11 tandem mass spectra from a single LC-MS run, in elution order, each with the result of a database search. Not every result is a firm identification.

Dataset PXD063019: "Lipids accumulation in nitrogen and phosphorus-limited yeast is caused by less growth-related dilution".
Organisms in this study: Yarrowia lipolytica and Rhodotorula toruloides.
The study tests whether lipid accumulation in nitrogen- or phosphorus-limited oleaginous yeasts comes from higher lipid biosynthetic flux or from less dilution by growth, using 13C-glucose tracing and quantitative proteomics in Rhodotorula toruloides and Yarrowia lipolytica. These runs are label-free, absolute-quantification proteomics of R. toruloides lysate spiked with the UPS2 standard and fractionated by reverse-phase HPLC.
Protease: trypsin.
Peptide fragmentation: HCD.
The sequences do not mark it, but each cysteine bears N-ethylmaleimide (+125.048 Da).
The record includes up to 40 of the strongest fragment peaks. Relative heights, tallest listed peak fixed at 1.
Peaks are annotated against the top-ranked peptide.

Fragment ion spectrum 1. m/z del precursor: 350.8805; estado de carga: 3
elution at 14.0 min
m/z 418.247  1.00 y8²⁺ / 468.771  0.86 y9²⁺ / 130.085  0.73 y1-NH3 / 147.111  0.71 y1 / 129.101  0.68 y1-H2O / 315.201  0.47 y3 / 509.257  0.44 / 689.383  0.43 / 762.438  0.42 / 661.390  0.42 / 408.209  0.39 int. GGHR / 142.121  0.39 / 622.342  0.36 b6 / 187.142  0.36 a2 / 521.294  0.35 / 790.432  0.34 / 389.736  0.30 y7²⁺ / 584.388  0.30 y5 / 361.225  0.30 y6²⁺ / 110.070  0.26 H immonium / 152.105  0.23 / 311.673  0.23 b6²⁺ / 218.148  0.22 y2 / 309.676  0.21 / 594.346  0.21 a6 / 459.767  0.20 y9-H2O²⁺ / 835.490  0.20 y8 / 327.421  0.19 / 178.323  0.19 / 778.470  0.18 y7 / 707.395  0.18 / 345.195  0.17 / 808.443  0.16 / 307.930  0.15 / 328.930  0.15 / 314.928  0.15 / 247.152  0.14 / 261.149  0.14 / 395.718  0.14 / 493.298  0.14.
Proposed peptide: LTGGHRLPAK as its M+1 isotope, probability 99%
Calculated monoisotopic mass: 1048.6142 Da | Cleavages seen: 9 of 9

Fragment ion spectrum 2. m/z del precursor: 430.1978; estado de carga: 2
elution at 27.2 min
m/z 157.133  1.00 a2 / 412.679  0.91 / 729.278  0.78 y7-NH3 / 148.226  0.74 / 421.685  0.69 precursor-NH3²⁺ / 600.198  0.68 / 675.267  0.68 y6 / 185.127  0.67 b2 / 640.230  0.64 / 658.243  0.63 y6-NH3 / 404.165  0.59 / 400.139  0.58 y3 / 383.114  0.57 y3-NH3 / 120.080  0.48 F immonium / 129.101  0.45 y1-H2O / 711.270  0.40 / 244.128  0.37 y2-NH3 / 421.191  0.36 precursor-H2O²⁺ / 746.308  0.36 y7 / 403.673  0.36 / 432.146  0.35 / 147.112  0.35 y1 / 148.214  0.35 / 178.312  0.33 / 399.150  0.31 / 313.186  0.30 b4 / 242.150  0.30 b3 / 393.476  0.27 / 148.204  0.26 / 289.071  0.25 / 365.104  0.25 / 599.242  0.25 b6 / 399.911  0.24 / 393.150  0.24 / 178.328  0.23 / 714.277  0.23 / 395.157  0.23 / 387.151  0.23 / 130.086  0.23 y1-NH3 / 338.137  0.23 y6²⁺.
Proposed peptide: LAGAFDNK with an aluminium ion in place of three protons (+23.958 Da); the site is not settled, probability 90%

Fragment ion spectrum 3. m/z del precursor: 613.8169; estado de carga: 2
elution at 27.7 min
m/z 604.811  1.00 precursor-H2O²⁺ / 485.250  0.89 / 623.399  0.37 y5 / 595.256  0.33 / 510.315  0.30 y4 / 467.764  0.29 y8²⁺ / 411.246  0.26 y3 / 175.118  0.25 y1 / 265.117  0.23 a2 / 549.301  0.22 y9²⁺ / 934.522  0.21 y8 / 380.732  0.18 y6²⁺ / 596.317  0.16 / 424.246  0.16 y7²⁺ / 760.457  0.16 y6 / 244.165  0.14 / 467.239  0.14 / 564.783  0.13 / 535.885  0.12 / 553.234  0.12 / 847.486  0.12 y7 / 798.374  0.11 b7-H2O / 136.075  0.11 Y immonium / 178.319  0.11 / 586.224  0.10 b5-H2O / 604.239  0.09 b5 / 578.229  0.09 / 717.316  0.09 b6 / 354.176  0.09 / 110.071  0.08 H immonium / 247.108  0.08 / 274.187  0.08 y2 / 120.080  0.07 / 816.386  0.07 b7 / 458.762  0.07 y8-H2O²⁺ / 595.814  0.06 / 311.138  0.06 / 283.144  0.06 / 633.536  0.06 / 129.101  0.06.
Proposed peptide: EYSSHLVHVR, probability 99%
Calculated monoisotopic mass: 1225.6204 Da | Precursor error: -0.9 ppm | Cleavages seen: 9 of 9

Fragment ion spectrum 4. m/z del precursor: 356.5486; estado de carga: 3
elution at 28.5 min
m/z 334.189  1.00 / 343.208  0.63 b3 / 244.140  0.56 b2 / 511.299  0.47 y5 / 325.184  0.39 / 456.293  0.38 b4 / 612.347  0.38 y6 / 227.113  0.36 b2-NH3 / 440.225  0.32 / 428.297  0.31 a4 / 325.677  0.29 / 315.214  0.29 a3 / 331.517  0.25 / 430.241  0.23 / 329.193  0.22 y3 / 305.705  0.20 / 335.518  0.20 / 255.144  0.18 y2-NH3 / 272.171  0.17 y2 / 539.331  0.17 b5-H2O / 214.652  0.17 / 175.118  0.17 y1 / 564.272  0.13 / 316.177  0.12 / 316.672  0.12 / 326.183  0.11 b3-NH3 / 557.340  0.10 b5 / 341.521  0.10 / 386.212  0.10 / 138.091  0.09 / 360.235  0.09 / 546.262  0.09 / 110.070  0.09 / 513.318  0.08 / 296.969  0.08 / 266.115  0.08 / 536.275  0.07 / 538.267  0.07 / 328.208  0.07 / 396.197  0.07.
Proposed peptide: SRVITVT[Dehydrated]GPR, probability 45% / SRVIT[Dehydrated]VTGPR, probability 5%

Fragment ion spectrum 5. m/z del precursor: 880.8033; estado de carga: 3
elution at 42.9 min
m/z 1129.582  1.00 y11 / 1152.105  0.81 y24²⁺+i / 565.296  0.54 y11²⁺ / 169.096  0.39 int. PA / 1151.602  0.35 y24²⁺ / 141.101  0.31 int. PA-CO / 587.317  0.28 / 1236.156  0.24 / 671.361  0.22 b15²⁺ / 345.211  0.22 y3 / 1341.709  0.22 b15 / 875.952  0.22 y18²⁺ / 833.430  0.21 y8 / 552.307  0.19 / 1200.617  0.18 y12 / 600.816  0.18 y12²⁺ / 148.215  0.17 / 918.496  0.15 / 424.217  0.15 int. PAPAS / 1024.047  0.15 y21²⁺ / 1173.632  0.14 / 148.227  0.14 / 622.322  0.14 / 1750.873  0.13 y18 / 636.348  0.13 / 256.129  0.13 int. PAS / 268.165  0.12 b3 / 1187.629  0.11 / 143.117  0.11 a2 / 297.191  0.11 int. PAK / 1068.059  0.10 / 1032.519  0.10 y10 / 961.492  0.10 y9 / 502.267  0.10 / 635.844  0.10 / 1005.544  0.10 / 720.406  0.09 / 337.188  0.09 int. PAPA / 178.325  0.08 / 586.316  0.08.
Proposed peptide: AVPAPASPAKPPAADVAPAQSSSVQPTK, probability 90%
Calculated monoisotopic mass: 2639.3919 Da | Precursor error: -1.4 ppm | Cleavages seen: 11 of 27 | Protein's organism: Rhodotorula toruloides

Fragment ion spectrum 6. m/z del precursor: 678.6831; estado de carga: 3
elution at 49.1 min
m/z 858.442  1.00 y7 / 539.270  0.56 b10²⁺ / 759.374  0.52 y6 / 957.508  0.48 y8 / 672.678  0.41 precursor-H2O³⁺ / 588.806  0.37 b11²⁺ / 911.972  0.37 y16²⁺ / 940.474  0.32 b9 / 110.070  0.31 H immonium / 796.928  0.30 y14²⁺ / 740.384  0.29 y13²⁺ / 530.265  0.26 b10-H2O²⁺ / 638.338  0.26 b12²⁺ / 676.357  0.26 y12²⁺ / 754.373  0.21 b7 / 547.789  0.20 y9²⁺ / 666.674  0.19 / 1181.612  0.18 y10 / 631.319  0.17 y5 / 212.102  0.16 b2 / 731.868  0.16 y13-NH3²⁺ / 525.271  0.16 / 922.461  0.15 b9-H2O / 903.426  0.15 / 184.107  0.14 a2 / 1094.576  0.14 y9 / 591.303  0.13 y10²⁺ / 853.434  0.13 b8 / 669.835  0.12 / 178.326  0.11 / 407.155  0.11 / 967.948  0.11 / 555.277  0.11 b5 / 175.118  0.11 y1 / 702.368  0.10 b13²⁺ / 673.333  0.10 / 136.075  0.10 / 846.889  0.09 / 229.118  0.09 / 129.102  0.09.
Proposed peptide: QT[Dehydrated]TEIQAVSHVVQENNVR, probability 80% / QTT[Dehydrated]EIQAVSHVVQENNVR, probability 5%

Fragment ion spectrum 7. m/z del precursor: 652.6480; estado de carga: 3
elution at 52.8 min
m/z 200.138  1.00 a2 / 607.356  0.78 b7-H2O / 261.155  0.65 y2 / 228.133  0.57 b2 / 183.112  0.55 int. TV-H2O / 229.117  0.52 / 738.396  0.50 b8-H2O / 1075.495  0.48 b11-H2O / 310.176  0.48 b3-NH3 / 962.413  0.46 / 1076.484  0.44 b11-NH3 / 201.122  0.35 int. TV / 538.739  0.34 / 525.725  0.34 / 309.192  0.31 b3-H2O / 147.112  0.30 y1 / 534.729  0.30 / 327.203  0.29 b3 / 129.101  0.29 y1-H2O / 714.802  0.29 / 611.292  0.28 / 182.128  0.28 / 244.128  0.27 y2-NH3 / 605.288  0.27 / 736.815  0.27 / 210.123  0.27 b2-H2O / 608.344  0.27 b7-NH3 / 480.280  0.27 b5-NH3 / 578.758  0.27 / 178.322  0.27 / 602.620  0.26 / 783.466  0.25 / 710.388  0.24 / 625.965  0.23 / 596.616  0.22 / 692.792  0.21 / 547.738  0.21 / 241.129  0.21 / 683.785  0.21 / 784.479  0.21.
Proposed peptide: QVVLGAGMPESTEATTVNK, carrying an aluminium ion in place of three protons (+23.958 Da) at an undetermined site, probability 40%

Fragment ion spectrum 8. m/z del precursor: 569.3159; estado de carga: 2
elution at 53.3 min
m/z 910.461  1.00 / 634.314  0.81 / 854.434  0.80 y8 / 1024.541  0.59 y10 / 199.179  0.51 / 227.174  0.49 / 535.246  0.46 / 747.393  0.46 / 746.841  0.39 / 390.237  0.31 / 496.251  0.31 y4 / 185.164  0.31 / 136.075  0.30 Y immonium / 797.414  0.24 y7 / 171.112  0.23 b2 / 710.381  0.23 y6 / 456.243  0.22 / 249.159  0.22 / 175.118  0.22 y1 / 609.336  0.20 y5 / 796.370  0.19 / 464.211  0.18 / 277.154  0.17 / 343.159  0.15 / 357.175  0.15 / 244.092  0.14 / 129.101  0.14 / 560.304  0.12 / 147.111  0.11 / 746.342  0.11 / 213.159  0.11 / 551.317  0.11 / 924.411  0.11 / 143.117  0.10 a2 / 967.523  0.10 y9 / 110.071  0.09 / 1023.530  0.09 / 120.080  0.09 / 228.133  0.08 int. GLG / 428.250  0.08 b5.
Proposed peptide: IGLGSTLGYTR, probability 99%
Calculated monoisotopic mass: 1136.6190 Da | Precursor error: -1.5 ppm | Cleavages seen: 8 of 10

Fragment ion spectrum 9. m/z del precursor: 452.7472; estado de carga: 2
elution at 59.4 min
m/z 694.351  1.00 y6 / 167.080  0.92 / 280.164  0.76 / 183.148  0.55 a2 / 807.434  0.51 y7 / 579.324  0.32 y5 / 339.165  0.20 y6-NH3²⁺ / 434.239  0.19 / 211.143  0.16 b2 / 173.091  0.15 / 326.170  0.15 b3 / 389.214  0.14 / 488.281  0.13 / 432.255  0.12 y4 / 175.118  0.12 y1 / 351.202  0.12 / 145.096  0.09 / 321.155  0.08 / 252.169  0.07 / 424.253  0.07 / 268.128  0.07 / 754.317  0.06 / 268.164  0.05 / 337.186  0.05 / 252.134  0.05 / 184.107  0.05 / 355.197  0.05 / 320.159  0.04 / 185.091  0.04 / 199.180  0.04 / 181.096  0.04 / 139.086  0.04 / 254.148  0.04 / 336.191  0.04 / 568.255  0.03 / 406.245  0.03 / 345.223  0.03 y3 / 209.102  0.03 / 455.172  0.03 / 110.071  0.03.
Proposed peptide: PLDFSLGR, probability 99%
Calculated monoisotopic mass: 903.4814 Da | Precursor error: -1.7 ppm | Cleavages seen: 6 of 7

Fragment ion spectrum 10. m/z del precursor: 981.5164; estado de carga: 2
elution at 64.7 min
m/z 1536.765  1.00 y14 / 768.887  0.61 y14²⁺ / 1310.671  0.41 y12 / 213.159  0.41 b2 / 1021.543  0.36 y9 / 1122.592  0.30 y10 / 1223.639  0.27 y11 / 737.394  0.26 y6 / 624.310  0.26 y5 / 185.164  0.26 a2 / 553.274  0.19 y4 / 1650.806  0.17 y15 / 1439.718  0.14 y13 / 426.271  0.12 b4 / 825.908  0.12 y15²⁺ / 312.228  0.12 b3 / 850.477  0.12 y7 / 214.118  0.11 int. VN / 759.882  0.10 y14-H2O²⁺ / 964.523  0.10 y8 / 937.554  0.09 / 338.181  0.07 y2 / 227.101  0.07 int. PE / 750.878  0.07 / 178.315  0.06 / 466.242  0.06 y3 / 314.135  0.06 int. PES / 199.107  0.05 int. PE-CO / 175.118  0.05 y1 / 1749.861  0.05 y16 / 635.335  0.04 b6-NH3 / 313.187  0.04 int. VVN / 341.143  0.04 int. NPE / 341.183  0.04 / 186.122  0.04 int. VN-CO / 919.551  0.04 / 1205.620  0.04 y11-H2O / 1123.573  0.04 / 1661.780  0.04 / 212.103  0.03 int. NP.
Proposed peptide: LVVNPESTTGNILASQYR, probability 99%
Calculated monoisotopic mass: 1961.0218 Da | Precursor error: -1.8 ppm | Cleavages seen: 16 of 17

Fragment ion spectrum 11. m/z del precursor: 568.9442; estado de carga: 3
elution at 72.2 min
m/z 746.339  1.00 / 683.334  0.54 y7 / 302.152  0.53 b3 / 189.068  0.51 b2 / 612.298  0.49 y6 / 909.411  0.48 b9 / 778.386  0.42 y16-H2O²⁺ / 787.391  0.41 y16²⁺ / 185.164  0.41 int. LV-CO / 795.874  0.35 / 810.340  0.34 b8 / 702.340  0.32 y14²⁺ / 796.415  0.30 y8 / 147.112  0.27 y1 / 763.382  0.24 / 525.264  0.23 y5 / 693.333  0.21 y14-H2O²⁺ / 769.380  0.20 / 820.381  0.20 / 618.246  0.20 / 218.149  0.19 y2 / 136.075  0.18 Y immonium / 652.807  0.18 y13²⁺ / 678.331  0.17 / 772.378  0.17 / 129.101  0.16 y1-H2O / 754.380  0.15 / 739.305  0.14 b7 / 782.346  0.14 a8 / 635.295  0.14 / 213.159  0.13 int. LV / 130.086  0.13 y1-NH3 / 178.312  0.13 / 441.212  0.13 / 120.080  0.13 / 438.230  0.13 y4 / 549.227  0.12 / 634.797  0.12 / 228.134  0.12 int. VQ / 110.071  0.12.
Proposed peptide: MGLVQDAAVLASSGYAK with an aluminium ion in place of three protons (+23.958 Da) (unlocalised), probability 90%